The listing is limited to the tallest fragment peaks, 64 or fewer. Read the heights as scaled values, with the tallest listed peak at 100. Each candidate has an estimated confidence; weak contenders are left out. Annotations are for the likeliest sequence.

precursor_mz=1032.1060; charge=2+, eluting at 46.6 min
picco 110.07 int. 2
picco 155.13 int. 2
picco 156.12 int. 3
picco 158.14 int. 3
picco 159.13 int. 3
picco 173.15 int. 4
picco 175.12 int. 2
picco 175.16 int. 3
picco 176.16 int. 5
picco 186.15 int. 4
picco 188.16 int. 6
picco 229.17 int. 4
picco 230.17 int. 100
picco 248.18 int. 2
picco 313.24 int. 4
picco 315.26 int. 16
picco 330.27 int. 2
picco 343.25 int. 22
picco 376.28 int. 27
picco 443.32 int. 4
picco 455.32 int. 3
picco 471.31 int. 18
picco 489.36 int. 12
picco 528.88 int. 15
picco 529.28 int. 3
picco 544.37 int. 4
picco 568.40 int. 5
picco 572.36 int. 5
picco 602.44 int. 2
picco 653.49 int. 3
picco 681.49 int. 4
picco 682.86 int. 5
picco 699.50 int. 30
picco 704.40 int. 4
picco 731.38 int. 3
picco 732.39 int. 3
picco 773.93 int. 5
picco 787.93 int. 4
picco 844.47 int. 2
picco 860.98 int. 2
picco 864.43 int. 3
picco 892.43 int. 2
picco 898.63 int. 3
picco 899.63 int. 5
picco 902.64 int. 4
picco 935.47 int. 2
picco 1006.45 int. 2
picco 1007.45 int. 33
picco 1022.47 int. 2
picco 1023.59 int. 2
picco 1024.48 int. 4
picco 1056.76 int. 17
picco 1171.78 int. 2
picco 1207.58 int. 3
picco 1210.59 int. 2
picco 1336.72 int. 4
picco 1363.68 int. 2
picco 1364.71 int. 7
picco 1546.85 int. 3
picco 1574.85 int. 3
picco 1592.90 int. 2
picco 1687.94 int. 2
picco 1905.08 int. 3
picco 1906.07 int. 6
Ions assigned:
230.17 → tag ion
315.26 → a1
343.25 → b1
376.28 → y1
443.32 → a2
455.32 → int K[TMT6plex]P
471.31 → b2
489.36 → y2
528.88 → y5++
544.37 → a3
568.40 → int K[TMT6plex]PL
572.36 → b3
602.44 → y3
681.49 → y4-H2O
682.86 → b7++
699.50 → y4
704.40 → a4
731.38 → b8++
732.39 → b4
787.93 → b9++
844.47 → b10++
860.98 → y10++
864.43 → a5
892.43 → b5
1007.45 → b6
1023.59 → parent-NH3++
1056.76 → y5
1171.78 → y6
1336.72 → a7
1364.71 → b7
1546.85 → a9
1574.85 → b9
1592.90 → y9
1687.94 → b10
Candidate: [TMT6plex]-LQTC[Carbamidomethyl]C[Carbamidomethyl]DK[TMT6plex]PLLK[TMT6plex]
Match probability: 99%
Elemental formula: C82[13C]12H162N19[15N]3O24S2
Precursor mass error: +4.2 ppm
Cleavages seen: 10 of 10
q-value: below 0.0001
Protein match: Albumin (Alb, P07724)
Location: 299-309
Organism: Mus musculus
Observed mass: 2062.197 Da
Residues whose order the peaks leave open: none

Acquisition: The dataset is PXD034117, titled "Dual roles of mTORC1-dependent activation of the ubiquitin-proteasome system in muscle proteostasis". Taxonomy: Mus musculus. enzyme=trypsin. Spectrometer: Q Exactive HF.